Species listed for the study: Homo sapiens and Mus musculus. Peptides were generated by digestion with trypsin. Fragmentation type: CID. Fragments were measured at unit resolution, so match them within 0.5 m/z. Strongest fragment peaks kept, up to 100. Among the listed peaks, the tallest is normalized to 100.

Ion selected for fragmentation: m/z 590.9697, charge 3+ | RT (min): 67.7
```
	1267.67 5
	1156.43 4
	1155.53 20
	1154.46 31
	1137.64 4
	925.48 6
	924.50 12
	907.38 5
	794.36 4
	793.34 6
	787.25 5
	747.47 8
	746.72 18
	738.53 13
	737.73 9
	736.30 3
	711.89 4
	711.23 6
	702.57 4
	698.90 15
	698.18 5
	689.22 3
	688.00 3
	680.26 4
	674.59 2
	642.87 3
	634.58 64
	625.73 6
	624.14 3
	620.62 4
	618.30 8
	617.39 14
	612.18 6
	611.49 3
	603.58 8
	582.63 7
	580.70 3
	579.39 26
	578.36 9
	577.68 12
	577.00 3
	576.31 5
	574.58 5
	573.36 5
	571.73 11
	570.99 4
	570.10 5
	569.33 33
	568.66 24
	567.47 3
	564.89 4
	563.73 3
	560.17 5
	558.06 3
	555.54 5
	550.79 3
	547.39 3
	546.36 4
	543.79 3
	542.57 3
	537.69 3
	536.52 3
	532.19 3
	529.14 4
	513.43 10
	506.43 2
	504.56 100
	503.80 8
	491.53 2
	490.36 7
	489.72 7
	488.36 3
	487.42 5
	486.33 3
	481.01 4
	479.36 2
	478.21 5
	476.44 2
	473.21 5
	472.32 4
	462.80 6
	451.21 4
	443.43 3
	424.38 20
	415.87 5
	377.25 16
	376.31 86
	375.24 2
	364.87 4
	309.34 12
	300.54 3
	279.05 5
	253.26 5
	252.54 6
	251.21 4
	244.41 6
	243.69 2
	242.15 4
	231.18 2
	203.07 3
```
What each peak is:
* 376.31 = y1 +K(+229.16)
* 504.56 = y2 +Q
* 617.39 = y3 +L
* 309.34 = y3++
* 424.38 = y5++ +TE
* 279.05 = b2 +FM
* 451.21 = b4 +AT
* 680.26 = b6 +ND
* 793.34 = b7 +L
* 924.50 = b8 +M
* 513.43 = b9++ +T
* 1154.46 = b10 +E
* 577.68 = b10++
* 1267.67 = b11 +L
* 634.58 = b11++
* 568.66 = b10-H2O++
* 251.21 = a2
* 746.72 = y4 or y11++
* 377.25 = y1 isotope
* 925.48 = b8 isotope
* 1155.53 = b10 isotope
Proposed peptides:
- FMATNDLMTELQK(+229.16)	99%
Modifications: a TMT 6/10/11-plex tag on K13; Molecular formula: C74[13C]4H128N17[15N]O24S2; Explained intensity: 53%; Cleavages seen: 9 of 12; Precursor neutral mass: 1769.887 Da